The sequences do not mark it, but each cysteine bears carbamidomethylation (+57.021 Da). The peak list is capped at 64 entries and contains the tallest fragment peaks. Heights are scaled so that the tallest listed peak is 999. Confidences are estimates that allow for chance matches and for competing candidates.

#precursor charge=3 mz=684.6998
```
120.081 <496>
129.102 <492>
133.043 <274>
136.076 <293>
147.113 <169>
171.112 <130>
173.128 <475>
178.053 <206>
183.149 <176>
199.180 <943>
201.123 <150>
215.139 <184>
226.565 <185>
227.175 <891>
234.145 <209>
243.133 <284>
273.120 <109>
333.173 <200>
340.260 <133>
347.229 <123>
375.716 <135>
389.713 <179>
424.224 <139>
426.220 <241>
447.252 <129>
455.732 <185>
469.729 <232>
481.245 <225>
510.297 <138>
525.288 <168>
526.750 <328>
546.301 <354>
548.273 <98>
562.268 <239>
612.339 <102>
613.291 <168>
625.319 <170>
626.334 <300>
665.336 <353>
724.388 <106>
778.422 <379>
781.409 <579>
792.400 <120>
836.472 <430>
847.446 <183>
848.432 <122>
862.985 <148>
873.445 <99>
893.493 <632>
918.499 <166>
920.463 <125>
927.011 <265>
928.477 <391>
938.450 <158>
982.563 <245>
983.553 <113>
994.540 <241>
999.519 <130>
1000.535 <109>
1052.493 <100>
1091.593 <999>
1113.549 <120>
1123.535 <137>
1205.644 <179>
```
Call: ILLEYGSANPTGPLTVGHGR (99%)
Mods: none
Molecular formula: C91H146N26O28
Calculated monoisotopic mass: 2051.0800 Da
Precursor mass error: -1.2 ppm
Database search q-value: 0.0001
From protein: Arginine--tRNA ligase (argS, H9UA12)
Peak assignments: y4 = 426.220, y5 = 525.288, y6 = 626.334, y8 = 836.472, y9 = 893.493, y9++ = 447.252, y10 = 994.540, y11 = 1091.593, y11++ = 546.301, y12 = 1205.644, y16++ = 792.400, b2 = 227.175, b3 = 340.260, b8 = 847.446, a2 = 199.180, internal SAN = 273.120, Imm-Y = 136.076
Probable co-eluting peptide: HRIEELCNAFGVDYLSK, 3+, precursor 684.34. Ions: y1 = 147.113, y2 = 234.145, y3 = 347.229, y5 = 625.319, b5 = 665.336, y6 = 724.388, b6 = 778.422, y7 = 781.409, y8 = 928.477, b7 = 938.450, y9 = 999.519, b8 = 1052.493, y10 = 1113.549, b9 = 1123.535

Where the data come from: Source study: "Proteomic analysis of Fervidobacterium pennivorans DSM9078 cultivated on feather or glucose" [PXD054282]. Derived from Fervidobacterium pennivorans DSM 9078. Conditions of this sample: strain: DSM 9078; genome: CP003260. The protein sample was treated with trypsin for digestion. These spectra were measured on Orbitrap Exploris 480.